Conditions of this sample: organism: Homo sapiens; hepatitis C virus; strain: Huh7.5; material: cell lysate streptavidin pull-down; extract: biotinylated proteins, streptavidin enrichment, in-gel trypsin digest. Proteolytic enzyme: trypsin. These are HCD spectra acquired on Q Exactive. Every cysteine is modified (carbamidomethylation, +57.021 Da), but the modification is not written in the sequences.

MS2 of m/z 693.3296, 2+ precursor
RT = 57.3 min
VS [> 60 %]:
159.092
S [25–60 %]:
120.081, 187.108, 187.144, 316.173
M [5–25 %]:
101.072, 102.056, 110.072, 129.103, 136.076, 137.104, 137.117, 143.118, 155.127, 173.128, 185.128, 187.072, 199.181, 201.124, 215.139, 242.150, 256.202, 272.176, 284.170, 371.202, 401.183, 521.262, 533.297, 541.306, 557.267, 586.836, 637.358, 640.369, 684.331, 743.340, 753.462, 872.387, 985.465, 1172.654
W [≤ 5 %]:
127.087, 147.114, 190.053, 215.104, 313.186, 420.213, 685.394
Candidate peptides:
1. DVWLEWSDAEK[+8.0142] 99%
Mods: a heavy SILAC label on K11; Molecular formula: C57[13C]6H88N12[15N]2O21; Mass error: +4.0 ppm; Matched intensity: 40%; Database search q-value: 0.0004; Protein: ATP-dependent RNA helicase DHX29 (DHX29, Q7Z478); Location: 464-474; Precursor neutral mass: 1384.645 Da; Residues whose order the peaks leave open: D1-V2, S7-A9
Fragment matches: y1+ 155.127 | y2+ 284.170 | y5+ 557.267 | y6+ 743.340 | y7+ 872.387 | y8+ 985.465 | b2+ 215.104 | b3+ 401.183 | y1-H2O+ 137.117 | a2+ 187.108 | immonium E 102.056 | immonium W 159.092